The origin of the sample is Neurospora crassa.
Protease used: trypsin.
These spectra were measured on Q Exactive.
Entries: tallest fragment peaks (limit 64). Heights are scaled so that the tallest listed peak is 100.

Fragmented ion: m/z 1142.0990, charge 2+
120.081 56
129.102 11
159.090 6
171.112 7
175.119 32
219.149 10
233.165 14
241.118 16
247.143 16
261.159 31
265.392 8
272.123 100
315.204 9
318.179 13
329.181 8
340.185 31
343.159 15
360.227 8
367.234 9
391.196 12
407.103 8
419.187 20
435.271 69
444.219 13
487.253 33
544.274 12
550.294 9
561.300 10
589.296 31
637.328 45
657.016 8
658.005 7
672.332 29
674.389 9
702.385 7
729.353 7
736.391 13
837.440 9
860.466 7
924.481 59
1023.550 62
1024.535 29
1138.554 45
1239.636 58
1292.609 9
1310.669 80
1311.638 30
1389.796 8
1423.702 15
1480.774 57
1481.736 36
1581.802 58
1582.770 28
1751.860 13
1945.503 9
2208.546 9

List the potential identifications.
GDVFLGLTGLATDVSTVSDLFR (prob. 99%)

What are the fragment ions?
120.081: immonium F | 171.112: internal LG | 175.119: y1 | 219.149: internal VF-CO | 233.165: internal FL-CO | 247.143: internal VF | 261.159: internal FL | 272.123: b3 | 318.179: internal FLG | 329.181: internal GLTG | 360.227: internal VFL | 391.196: a4 | 419.187: b4 | 435.271: y3 | 550.294: y4 | 561.300: a6 | 589.296: b6 | 637.328: y5 | 674.389: a7 | 702.385: b7 | 736.391: y6 | 837.440: y7 | 860.466: b9 | 924.481: y8 | 1023.550: y9 | 1138.554: y10 | 1239.636: y11 | 1310.669: y12 | 1480.774: y14 | 1581.802: y15

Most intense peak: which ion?
At m/z 272.123 the ion is b3, which denotes the first 3 residues (GDV), charge 1+.